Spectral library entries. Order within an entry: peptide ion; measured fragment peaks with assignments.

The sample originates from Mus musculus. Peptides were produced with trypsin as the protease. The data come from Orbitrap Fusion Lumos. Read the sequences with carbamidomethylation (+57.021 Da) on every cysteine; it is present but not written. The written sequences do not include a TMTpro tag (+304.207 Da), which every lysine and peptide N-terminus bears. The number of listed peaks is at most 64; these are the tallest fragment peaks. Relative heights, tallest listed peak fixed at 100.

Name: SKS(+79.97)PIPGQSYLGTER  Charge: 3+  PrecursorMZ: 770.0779
152.056 (3.2)
175.119 (10.1) <y1>
230.170 (9.7)
283.140 (3.3) <internal PGQ>
305.214 (6.8) <cleaved tag>
388.251 (2.1)
388.288 (3.2)
392.246 (4.3) <b1>
451.320 (6.1)
462.231 (5.5) <y4>
473.820 (2.3)
481.818 (2.0)
533.235 (2.0) <internal PGQSY>
533.267 (2.9)
574.297 (2.7)
575.314 (3.7) <y5>
672.422 (3.1)
735.442 (2.1)
736.443 (2.8)
738.377 (3.7) <y6>
738.450 (9.3)
756.460 (2.0)
824.548 (5.6) <b2>
825.409 (8.6) <y7>
893.570 (38.3) <b3-H3PO4>
911.580 (12.7)
920.592 (5.1)
933.432 (2.2)
946.581 (4.4)
948.587 (5.3)
953.466 (2.4) <y8>
954.023 (2.2)
966.600 (2.4)
990.622 (4.1) <b4-H3PO4>
1010.489 (9.1) <y9>
1075.712 (21.7)
1089.531 (3.1) <y10-H2O>
1090.521 (7.8) <y10-NH3>
1093.724 (11.0)
1103.707 (19.2) <b5-H3PO4>
1107.542 (100.0) <y10>
1121.718 (9.0)
1173.689 (11.6) <a5>
1201.684 (5.2) <b5>
1317.678 (44.3) <y12>
1386.700 (5.6) <y13-H3PO4>
1825.957 (2.1)
1891.967 (2.7)
1894.980 (7.4)
1899.997 (15.4)
1917.014 (3.9)
1926.996 (2.3)
1963.058 (2.3)
1981.081 (5.3)
1999.091 (2.0)
2036.106 (14.3)
2054.118 (83.6)
2072.129 (32.6)
2083.116 (2.3)
2153.095 (4.3)
2192.228 (3.8)
2210.242 (31.6)
2228.252 (22.7)
2308.219 (7.4) <p>
Reliability: 0.99